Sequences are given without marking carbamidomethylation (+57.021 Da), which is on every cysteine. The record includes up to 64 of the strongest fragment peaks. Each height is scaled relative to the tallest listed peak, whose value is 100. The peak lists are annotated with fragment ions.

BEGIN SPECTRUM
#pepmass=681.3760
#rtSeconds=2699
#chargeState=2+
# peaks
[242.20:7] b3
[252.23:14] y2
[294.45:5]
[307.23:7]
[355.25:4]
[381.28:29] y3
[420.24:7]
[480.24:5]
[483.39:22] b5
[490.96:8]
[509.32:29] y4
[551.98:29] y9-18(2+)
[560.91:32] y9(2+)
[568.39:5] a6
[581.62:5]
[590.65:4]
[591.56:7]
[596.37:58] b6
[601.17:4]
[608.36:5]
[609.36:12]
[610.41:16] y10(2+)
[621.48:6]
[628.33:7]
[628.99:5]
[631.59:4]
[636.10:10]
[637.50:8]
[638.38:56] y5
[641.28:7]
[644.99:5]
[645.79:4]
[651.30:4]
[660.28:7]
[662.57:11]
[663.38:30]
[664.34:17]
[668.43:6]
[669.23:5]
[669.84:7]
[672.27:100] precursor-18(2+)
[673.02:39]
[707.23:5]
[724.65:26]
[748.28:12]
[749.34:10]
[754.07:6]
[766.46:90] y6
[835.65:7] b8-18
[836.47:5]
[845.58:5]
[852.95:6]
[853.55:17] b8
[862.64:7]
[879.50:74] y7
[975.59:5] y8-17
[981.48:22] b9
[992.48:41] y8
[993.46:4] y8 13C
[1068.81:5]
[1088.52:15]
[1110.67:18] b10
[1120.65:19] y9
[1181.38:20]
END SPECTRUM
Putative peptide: AAVQLLQEQEAR[Label:13C(6)] (firm, 99%)
PTMs: a heavy SILAC label on R12
Matched intensity: 65%
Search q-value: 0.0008
Source protein: Rho guanine nucleotide exchange factor 40 (Arhgef40, Q3UPH7)
Position in protein: 1236-1247
Protein's organism: Mus musculus
Residues the ladder does not order: A11-R12

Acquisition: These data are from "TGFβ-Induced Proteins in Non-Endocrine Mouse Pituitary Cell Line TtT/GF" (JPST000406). Species of origin: Mus musculus. Experimental condition: strain: TtT/GF; material: cultured cells; silac mix: vehicle (light) and SB431542 TGFβ receptor I inhibitor (heavy); fraction: fraction 4. Proteins were cut into peptides with trypsin. The measurements were made on LTQ Orbitrap. Fragment tolerance: 0.5 m/z.